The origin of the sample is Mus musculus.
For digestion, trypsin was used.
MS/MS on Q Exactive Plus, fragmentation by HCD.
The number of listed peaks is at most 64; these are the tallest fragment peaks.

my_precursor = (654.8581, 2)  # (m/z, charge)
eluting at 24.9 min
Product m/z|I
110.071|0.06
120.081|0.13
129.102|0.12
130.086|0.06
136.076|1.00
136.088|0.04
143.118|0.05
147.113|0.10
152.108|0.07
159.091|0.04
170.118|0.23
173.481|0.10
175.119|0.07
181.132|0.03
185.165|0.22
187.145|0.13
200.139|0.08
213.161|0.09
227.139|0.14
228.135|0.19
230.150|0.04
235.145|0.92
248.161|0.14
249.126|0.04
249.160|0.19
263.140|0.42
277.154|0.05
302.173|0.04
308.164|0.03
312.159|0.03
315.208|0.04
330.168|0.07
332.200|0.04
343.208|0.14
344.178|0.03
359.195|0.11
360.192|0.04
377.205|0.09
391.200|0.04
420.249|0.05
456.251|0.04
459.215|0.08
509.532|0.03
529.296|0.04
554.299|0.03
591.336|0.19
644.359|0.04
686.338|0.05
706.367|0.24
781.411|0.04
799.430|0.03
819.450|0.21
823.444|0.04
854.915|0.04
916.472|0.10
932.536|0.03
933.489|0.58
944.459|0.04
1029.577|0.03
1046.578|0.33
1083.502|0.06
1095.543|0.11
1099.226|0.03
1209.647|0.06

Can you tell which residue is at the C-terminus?
K, that is, lysine.

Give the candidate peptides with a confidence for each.
VYINLDK(+86.04)ETK - 0.90

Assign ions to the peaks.
ion	m/z
y1-H2O+	129.102
y1-NH3+	130.086
imm. Y	136.076
y1+	147.113
internal IN-CO	200.139
internal IN	228.135
y2-H2O+	230.150
a2+	235.145
y2+	248.161
internal YI-CO	249.160
b2+	263.140
internal YI	277.154
internal DK(+86.04)-CO	302.173
internal DK(+86.04)	330.168
y3-H2O+	359.195
y3+	377.205
internal YIN	391.200
y4+	591.336
y5+	706.367
y6+	819.450
y7-NH3+	916.472
y7+	933.489
y8+	1046.578
y9+	1209.647

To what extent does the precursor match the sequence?
The calculated m/z is 654.8559, so the error is +3.3 ppm.

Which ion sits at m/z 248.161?
m/z 248.161 is due to y2+, that is, the last 2 residues (TK), charge 1+.

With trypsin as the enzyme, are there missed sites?
Missed cleavages: none.